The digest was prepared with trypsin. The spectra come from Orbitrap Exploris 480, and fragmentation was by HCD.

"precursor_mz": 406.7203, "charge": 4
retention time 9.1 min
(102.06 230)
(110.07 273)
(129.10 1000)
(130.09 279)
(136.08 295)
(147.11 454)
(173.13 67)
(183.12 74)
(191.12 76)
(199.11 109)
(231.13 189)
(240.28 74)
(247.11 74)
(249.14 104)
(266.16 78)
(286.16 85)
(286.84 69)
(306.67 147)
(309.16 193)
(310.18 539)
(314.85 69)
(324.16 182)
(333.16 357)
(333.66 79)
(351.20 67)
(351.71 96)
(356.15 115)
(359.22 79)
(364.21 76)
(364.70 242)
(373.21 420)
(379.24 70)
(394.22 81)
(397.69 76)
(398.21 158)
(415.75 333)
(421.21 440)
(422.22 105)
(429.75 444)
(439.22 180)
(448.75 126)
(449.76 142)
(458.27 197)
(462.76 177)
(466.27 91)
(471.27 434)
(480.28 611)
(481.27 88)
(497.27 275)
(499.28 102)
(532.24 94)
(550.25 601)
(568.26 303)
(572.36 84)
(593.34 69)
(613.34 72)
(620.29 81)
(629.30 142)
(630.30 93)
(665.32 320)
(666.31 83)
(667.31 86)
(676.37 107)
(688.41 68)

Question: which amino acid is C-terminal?
Lysine, symbol K.

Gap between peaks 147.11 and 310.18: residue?
The gap equals 163.07 and corresponds to tyrosine (Y), which has a residue mass of 163.06.

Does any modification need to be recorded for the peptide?
No, there is none to report.

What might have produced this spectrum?
KHLATHGLTPEEYK, almost certain

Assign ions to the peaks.
imm. E at 102.06; imm. H at 110.07; y1-H2O at 129.10; y1-NH3 at 130.09; imm. Y at 136.08; y1 at 147.11; internal-TP at 199.11; b7³⁺ at 249.14; b2 at 266.16; b8³⁺ at 286.84; y2 at 310.18; y5-H2O²⁺ at 324.16; y5²⁺ at 333.16; internal-PEE at 356.15; b7-H2O²⁺ at 364.21; b7-NH3²⁺ at 364.70; b7²⁺ at 373.21; b3 at 379.24; y3-H2O at 421.21; b8²⁺ at 429.75; y3 at 439.22; b9-H2O²⁺ at 471.27; b9²⁺ at 480.28; y4-H2O at 550.25; y4 at 568.26; y5 at 665.32

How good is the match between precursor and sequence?
Theoretical m/z = 406.7177, thus error = +6.4 ppm.